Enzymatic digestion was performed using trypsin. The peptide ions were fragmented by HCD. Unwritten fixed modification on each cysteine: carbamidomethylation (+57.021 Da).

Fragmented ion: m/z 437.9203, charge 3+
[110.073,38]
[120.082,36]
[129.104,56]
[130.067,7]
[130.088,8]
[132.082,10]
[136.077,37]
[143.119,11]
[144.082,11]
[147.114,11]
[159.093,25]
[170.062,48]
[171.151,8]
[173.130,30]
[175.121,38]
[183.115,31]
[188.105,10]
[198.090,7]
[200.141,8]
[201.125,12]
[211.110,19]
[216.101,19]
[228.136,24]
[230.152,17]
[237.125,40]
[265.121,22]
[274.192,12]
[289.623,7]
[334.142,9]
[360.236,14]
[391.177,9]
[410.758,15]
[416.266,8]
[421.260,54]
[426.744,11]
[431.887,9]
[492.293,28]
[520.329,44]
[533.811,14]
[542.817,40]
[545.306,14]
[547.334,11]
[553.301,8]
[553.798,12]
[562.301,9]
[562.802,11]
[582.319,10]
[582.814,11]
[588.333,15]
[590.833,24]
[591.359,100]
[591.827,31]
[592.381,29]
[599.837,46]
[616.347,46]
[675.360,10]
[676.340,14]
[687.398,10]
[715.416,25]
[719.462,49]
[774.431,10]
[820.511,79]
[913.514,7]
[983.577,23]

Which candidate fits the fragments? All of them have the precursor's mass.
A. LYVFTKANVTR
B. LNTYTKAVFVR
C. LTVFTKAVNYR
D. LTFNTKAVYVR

The answer is B. Counting the matched b and y ions gives 2 for A, 13 for B, 2 for C and 3 for D.

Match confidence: confident
Identified fragments: 120.082 Imm-F, 136.077 Imm-Y, 175.121 y1, 188.105 int. NT-CO, 198.090 int. NT-H2O, 200.141 a2, 211.110 b2-NH3, 216.101 int. NT, 228.136 b2, 230.152 int. TK, 237.125 int. TY-CO, 265.121 int. TY, 274.192 y2, 360.236 y6^2, 410.758 y7^2, 421.260 y3, 492.293 y8^2, 520.329 y4, 533.811 y9-H2O^2, 542.817 y9^2, 590.833 y10-H2O^2, 599.837 y10^2, 719.462 y6, 820.511 y7, 983.577 y8
Looks chimeric with: WEAAHVAEQLR, charge 3, m/z 437.22; its peaks: 416.266 y3, 545.306 y4, 616.347 y5, 715.416 y6